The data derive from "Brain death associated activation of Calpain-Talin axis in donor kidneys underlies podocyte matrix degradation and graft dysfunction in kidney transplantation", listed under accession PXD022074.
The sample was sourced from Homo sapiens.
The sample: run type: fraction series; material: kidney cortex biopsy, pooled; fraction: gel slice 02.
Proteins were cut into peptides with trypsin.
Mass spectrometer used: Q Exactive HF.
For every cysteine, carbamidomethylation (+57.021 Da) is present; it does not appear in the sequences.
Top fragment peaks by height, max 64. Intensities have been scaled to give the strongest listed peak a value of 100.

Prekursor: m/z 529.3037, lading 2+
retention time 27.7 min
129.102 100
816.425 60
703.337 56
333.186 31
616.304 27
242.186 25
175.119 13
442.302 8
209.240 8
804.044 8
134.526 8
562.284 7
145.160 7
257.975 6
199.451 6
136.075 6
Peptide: LKLSPADGTR
Reliability: secure, 99%
Monoisotopic mass: 1056.5928 Da | Intensity explained: 59% | Backbone bonds with an ion: 5 of 9 | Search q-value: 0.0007 | Protein: Collagen alpha-1(XII) chain (COL12A1, Q99715) | Neutral mass: 1056.593 Da | Stretches of unproven order: L1-K2, P5-D7, G8-T9
Interpreted peaks: y1 at 175.119, b2 at 242.186, y3 at 333.186, b4 at 442.302, y6 at 616.304, y7 at 703.337, y8 at 816.425